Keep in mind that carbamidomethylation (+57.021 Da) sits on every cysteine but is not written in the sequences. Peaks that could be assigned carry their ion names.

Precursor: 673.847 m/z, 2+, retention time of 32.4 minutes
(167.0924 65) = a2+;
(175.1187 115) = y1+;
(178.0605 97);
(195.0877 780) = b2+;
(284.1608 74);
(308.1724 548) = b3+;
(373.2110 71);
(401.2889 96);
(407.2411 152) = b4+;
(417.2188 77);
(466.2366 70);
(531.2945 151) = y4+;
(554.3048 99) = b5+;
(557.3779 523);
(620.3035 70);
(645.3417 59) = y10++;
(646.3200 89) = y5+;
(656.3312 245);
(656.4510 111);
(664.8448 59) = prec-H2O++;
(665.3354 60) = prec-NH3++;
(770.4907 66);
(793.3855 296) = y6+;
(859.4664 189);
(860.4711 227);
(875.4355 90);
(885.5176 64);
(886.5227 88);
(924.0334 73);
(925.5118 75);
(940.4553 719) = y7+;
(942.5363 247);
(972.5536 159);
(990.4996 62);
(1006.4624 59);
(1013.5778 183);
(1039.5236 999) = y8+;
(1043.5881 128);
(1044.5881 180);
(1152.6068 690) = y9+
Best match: GHIVFFDELNR (prob. 0.99)
Order not fixed by the main ion series: E8-N10
Further peaks fit a co-eluting peptide: TTVALDTIINQR [z=2] - b4+ (373.21), y3+ (417.22), y7+ (859.47), y8+ (972.55), y9+ (1043.59)

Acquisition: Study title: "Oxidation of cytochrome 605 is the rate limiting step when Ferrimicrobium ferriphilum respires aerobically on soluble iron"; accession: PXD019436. The sample was obtained from Ferrimicrobium acidiphilum DSM 19497. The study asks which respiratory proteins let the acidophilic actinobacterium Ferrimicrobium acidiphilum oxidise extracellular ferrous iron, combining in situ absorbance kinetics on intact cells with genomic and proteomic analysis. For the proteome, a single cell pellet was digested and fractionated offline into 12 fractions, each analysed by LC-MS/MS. Enzymatic digestion was performed using trypsin. Instrument: Orbitrap Fusion, HCD.